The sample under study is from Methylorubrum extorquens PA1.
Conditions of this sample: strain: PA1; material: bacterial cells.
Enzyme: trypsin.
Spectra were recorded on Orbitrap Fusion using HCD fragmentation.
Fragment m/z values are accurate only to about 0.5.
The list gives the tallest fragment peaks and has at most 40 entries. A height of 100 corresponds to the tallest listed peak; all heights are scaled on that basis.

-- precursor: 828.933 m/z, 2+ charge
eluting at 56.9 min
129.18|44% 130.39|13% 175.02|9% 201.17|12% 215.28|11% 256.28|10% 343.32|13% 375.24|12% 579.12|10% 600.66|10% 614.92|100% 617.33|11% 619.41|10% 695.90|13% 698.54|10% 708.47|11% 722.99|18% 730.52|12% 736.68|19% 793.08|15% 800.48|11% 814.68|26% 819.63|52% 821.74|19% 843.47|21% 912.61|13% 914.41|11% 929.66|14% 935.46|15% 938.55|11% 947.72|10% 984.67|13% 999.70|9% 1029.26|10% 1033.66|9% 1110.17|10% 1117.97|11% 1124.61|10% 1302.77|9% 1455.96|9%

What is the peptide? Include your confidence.
ALEDGELDAEAIVRR
Probability correct: 95%

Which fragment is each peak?
y11(2+) 614.92, parent-H2O(2+) 819.63, y7 814.68, b8 843.47, y8 929.66, y8-NH3 912.61, b9 914.41, y1 175.02

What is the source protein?
ATP-dependent protease subunit HslV (hslV, A9W0F2), residues 148 to 162.